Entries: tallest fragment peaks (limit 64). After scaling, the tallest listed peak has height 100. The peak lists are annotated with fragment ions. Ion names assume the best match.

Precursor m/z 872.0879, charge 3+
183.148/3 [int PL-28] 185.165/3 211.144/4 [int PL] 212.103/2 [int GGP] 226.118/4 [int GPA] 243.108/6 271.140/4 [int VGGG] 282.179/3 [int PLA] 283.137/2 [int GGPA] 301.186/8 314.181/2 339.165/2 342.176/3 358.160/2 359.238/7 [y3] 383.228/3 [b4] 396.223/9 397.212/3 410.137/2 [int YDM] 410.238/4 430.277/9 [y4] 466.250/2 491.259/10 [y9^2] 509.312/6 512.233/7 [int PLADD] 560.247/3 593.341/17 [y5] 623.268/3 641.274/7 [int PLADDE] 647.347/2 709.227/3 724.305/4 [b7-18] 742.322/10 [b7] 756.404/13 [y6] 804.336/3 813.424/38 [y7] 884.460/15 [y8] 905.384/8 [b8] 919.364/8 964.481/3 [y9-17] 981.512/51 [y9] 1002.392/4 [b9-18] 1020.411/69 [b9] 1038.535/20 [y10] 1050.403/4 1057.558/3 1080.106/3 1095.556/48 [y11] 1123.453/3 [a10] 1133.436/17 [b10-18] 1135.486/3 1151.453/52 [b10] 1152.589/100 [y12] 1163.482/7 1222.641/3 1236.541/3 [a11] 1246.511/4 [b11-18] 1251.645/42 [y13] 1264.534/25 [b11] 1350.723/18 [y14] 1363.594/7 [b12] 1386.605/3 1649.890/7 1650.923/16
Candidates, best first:
1. TPLADDEYDMIVVGGGPAGYYAAIR [0.99]
PTMs: none; Calculated monoisotopic mass: 2613.2421 Da; Precursor mass error: -0.1 ppm; Share of listed intensity explained: 84%; Backbone bonds with an ion: 17 of 24; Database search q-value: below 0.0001

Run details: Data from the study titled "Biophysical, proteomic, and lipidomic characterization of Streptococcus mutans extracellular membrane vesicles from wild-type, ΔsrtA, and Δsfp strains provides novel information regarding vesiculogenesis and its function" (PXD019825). organism=Streptococcus mutans serotype C. The sample: material: cytoplasmic membrane; medium: Terleckyj defined medium; genotype: sfp deletion. Proteins were cut into peptides with trypsin. Run on Q Exactive HF.